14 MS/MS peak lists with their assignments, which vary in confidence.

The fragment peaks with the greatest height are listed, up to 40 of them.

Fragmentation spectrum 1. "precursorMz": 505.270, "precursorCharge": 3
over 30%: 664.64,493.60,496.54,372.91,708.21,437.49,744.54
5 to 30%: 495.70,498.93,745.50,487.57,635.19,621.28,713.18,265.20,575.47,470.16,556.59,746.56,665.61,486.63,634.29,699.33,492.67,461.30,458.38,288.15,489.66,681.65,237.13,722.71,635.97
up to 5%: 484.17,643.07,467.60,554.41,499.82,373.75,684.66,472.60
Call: VSSEN[Deamidated]GAALPTKPNK
Confidence in the match: 80%
Alternative assignments: VSSENGAALPTKPN[Deamidated]K (5%)
The peaks do not settle the modification site.
Precursor neutral mass: 1512.788 Da
Fragment matches for the leading candidate:
470.16  y9++
498.93  y10++
556.59  y11++
575.47  b6
621.28  y12++
664.64  y13++
708.21  y14++

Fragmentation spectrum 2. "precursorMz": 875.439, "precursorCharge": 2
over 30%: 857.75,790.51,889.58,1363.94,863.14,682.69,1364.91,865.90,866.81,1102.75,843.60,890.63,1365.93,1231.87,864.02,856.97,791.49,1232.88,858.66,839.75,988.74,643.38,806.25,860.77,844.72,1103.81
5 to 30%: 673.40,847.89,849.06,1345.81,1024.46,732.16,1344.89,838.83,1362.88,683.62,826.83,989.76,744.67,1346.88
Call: FGTVLENVVFDEHSR selected as M+1
Confidence in the match: 98%
PTMs: none; Formula: C78H117N21O25; Precursor neutral mass: 1748.863 Da (M+1 peak)
Fragment matches:
643.38  y5
744.67  b7-NH3 or b13++
790.51  y6
791.49  y6 isotope
860.77  b8
865.90  precursor-H2O++
889.58  y7
890.63  y7 isotope
988.74  y8
989.76  y8 isotope
1102.75  y9
1103.81  y9 isotope
1231.87  y10
1232.88  y10 isotope
1344.89  y11
1345.81  y11 isotope

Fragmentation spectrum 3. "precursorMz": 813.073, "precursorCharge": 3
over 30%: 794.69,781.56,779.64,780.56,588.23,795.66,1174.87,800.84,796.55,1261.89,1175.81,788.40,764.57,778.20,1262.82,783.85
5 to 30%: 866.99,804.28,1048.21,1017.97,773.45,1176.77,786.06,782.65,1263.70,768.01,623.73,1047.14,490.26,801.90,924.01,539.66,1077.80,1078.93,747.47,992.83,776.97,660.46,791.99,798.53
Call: VPEEHLEDEIAPTTSKEEPSAK selected as M+1
Confidence in the match: 65%
Precursor neutral mass: 2436.197 Da (M+1 peak)
Fragment matches:
539.66  y10++
588.23  y11++
623.73  y12++
660.46  y6
781.56  b14++
788.40  y7
1017.97  b18++
1047.14  y19-H2O++
1077.80  y10
1174.87  y11
1175.81  y11 isotope

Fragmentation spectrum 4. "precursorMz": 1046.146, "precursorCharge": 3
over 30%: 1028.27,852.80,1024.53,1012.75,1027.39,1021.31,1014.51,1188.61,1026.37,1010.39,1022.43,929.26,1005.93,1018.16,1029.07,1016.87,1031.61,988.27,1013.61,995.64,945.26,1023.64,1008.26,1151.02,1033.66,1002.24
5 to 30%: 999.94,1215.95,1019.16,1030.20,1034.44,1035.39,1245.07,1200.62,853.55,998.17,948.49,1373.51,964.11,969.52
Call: ASSASEDIHENVEEEQTNVDVPHQVSER selected as M+1
Confidence in the match: 60%
Alternative assignments: ASSASEDIHEN[Deamidated]VEEEQTNVDVPHQVSER (5%)
A deamidated peptide is hard to tell from a heavier isotope of the unmodified one.
Precursor neutral mass: 3135.416 Da (M+1 peak)
Fragment matches for the leading candidate:
929.26  b17++
948.49  y16++
964.11  y25+++
998.17  y17++
1027.39  b10
1245.07  y21++
1373.51  b25++

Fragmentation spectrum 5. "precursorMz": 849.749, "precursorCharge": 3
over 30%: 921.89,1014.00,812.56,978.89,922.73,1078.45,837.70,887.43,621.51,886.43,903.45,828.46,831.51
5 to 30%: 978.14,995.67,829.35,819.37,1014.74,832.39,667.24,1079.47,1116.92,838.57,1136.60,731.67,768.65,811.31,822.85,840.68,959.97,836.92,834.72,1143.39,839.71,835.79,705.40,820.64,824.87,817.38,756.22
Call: DFEEALAM[Oxidation]YKPQLEEDPIVHR selected as M+1
Confidence in the match: 75%
Alternative assignments: DFEEALAM[Oxidation]YKPQ[Deamidated]LEEDPIVHR (10%)
A deamidated peptide is hard to tell from a heavier isotope of the unmodified one.
Organism: Selaginella moellendorffii; Precursor neutral mass: 2546.225 Da (M+1 peak)
Fragment matches for the leading candidate:
621.51  y5
667.24  y11++
705.40  b6
811.31  y20+++
812.56  y13++
886.43  y14++
921.89  y15++
978.14  y16++
1014.00  y17++
1078.45  y18++

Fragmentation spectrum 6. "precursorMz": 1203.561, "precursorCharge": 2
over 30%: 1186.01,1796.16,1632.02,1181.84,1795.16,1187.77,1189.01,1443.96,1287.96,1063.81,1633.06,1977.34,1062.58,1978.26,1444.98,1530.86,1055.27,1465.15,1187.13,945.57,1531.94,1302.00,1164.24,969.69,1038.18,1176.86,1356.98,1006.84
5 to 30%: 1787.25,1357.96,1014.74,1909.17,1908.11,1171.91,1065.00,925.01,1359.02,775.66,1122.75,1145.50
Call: VGDQVLYTSSFFGDELW[Dioxidation]PADK
Confidence in the match: 35%
Precursor neutral mass: 2405.107 Da
Fragment matches:
775.66  b7
1062.58  y9
1145.50  y20-H2O++
1356.98  y11
1357.96  y11 isotope
1443.96  y12
1444.98  y12 isotope
1530.86  y13
1531.94  y13 isotope
1632.02  y14
1633.06  y14 isotope
1795.16  y15
1796.16  y15 isotope
1908.11  y16
1909.17  y16 isotope
1977.34  b17
1978.26  b17 isotope

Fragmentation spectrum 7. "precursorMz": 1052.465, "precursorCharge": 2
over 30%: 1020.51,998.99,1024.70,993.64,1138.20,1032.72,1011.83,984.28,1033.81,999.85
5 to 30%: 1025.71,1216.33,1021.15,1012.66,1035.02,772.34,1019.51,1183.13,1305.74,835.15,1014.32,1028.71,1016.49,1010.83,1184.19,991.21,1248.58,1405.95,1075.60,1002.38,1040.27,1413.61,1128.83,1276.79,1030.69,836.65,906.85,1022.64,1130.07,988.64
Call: not identified
Precursor neutral mass: 2102.915 Da

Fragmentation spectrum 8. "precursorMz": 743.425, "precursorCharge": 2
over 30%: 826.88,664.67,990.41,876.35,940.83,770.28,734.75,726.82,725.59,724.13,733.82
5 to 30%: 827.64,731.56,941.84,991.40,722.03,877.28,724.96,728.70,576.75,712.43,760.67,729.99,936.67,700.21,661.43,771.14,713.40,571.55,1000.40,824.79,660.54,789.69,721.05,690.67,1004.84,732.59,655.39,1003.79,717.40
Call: no reliable match
Precursor neutral mass: 1484.835 Da

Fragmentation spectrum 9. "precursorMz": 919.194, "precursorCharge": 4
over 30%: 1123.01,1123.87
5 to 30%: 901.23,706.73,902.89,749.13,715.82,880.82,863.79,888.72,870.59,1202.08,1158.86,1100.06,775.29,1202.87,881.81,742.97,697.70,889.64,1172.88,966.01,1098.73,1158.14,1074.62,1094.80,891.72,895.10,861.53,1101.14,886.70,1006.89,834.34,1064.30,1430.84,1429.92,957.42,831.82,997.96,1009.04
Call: ASSEEERVPATNSAPSEVAVLPQKEEGDSTAQSSGK selected as M+1
Confidence in the match: 70%
Alternative assignments: ASSEEERVPATN[Deamidated]SAPSEVAVLPQKEEGDSTAQSSGK (10%)
A deamidated peptide is hard to tell from a heavier isotope of the unmodified one.
Precursor neutral mass: 3672.747 Da (M+1 peak)
Fragment matches for the leading candidate:
715.82  b14++
749.13  y22+++
775.29  y15++
966.01  y19++
1123.01  y22++
1158.14  y23++
1202.08  y24++

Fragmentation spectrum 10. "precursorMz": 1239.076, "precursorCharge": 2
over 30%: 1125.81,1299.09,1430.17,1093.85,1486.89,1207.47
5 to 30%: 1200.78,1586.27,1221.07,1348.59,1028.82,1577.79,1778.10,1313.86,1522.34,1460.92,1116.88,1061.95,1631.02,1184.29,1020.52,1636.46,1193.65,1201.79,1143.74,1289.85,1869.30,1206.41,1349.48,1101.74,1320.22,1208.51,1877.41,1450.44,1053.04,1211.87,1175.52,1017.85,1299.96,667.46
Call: AGVPMEVM[Dioxidation]GLM[Oxidation]LGDFVDEYTVR
Confidence in the match: 25%
Alternative assignments: AGVPM[Dioxidation]EVMGLM[Oxidation]LGDFVDEYTVR (15%)
The peaks do not settle the modification site.
Precursor neutral mass: 2476.137 Da
Fragment matches for the leading candidate:
667.46  y5
1017.85  b10
1028.82  y8
1116.88  y19-H2O++
1125.81  y19++
1143.74  y9
1175.52  y20++
1200.78  y10
1201.79  y10 isotope
1313.86  y11
1460.92  y12
1631.02  y14

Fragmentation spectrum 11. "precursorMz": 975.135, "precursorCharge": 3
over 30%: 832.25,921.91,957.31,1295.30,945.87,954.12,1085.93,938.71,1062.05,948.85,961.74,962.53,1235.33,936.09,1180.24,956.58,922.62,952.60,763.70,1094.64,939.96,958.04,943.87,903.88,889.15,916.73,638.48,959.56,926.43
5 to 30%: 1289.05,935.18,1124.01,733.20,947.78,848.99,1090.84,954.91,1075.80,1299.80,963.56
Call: no peptide assigned
Precursor neutral mass: 2922.383 Da

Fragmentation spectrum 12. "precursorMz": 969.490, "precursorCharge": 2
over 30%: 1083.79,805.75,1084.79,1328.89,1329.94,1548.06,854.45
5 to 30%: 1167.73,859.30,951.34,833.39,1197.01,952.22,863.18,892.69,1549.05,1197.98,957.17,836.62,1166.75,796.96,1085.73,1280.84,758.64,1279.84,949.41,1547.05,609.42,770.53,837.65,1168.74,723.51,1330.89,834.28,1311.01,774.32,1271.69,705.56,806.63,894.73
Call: LVDPALGTDYPFDSIWK selected as M+1
Confidence in the match: 60%
Precursor neutral mass: 1936.965 Da (M+1 peak)
Fragment matches:
609.42  b6
805.75  y14++
863.18  y15++
892.69  y7
1271.69  y10
1328.89  y11
1329.94  y11 isotope

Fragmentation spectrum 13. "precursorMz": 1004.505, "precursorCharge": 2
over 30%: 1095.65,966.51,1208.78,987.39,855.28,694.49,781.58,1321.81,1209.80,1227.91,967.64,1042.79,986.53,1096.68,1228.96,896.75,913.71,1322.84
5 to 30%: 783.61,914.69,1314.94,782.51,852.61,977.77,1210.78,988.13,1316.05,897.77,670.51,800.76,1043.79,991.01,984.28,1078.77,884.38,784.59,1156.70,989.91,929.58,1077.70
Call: AAVLFNALLENASSEESSR
Confidence in the match: 90%
PTMs: none; Formula: C85H138N24O32; Precursor neutral mass: 2006.995 Da
Fragment matches:
670.51  b7-NH3
694.49  y6
781.58  y7
782.51  y7 isotope
783.61  b8-NH3
784.59  b8-NH3 isotope
800.76  b8
852.61  y8
884.38  y16++
896.75  b9-NH3
897.77  b9-NH3 isotope
913.71  b9
966.51  y9
967.64  y9 isotope
1042.79  b10
1043.79  b10 isotope
1077.70  y10-H2O
1095.65  y10
1096.68  y10 isotope
1156.70  b11
1208.78  y11
1209.80  y11 isotope
1227.91  b12
1228.96  b12 isotope
1314.94  b13
1316.05  b13 isotope
1321.81  y12
1322.84  y12 isotope

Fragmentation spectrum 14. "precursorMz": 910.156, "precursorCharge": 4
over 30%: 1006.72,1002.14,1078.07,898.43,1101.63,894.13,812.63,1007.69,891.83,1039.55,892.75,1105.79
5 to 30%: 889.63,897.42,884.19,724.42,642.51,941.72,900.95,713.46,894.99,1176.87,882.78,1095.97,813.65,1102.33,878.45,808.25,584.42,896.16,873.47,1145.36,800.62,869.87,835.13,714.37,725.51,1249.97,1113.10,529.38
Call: not identified
Precursor neutral mass: 3636.595 Da

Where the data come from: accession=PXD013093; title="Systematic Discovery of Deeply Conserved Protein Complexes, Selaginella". Sample origin: Selaginella moellendorffii. Enzyme: trypsin. Which instrument? Orbitrap Fusion Lumos. Low-resolution MS/MS; allow 0.5 m/z on fragment masses.